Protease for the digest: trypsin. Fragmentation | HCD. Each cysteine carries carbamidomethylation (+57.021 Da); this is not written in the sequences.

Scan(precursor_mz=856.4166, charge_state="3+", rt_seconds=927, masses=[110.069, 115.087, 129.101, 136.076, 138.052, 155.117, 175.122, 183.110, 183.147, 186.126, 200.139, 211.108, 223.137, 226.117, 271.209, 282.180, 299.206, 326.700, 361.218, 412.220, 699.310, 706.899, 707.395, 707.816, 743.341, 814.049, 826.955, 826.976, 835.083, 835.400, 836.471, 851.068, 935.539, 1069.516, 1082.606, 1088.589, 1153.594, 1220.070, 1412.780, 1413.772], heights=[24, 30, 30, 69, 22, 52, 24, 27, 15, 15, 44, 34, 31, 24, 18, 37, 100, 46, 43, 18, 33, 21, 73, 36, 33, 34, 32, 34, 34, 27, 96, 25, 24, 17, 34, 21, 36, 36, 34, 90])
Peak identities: y1+ (175.122) | y6++ (326.700) | y8+ (836.471) | y9+ (935.539) | y11+ (1153.594) | y18++ (1069.516) | y21++ (1220.070) | b7+ (835.400) | b11++ (707.816) | b12++ (743.341) | b4-H2O+ (412.220) | b11-NH3++ (699.310) | precursor-CH4SO+++ (835.083) | imm. H (110.069) | imm. Y (136.076)
Possible identities:
1. KSVDNYQE[Methyl]CYLAM[Oxidation]VPSHAVVAR (35%)
Measured neutral mass: 2566.228 Da